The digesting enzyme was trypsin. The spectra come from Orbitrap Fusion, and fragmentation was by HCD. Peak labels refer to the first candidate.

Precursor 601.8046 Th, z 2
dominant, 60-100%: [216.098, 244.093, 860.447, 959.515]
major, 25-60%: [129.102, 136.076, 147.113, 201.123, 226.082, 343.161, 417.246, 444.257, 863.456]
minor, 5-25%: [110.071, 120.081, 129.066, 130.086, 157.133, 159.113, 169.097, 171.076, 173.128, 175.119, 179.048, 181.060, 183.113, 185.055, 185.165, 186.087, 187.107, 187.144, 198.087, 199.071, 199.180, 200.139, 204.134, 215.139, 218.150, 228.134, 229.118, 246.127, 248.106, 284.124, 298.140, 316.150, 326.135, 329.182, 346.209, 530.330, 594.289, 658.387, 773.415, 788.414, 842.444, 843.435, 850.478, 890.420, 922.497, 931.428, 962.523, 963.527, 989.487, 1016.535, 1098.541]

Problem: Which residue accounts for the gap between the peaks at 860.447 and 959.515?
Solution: A residue mass of 99.068, that of valine (V), matches the observed gap of 99.068.

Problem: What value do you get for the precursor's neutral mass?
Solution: With 1.00728 as the proton mass, (m/z − 1.00728) × 2 = 1201.595 Da.

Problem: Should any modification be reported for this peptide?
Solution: No, none.

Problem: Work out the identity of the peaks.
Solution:
ion	m/z
y1	147.113
y2	218.150
y3	346.209
y4	417.246
y5	530.330
y6	658.387
y7	773.415
y8	860.447
y9	959.515
b2	244.093
b3	343.161
y1-H2O	129.102
y1-NH3	130.086
y2-H2O	200.139
y2-NH3	201.123
y3-NH3	329.182
b2-H2O	226.082
b3-NH3	326.135
a2	216.098
int(VS-CO)	159.113
int(VS-H2O)	169.097
int(VS)	187.107
int(EV)	229.118
int(EVS-H2O)	298.140
int(EVS)	316.150

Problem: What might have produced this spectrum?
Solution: NEVSDQIAQAK (confident)

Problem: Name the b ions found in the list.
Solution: b2 and b3.

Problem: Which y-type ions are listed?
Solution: y1, y2, y3, y4, y5, y6, y7, y8 and y9.